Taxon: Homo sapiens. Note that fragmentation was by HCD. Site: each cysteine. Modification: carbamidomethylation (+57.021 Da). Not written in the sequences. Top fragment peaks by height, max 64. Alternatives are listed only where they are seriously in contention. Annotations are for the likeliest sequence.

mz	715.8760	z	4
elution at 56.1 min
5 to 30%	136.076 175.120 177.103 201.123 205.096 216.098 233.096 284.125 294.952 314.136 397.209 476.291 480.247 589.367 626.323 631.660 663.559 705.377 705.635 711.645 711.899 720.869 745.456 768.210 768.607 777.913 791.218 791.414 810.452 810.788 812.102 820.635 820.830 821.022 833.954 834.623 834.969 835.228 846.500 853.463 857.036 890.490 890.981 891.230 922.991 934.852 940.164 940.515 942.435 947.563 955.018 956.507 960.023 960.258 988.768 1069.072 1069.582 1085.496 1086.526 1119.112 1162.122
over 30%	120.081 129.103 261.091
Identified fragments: {"y12^2": 720.869, "y14^2": 833.954, "y15^2": 890.490, "y16^2": 955.018, "y18^2": 1069.072, "y20^2": 1162.122, "b2": 205.096, "y1-H2O": 129.103, "a2": 177.103, "F immonium": 120.081, "y18^2 13C": 1069.582}
Proposed peptide: FGFGQSVEVEILLNDAESRKRAEHK isolated at M+1, 0.90
Formula: C125H199N37O40 | Bonds covered: 7 of 24 | Protein's organism: Homo sapiens | Measured neutral mass: 2859.475 Da (M+1 peak) | Order not fixed by the main ion series: F1-G2, F3-Q5, S6-V7, E8-V9, N14-K25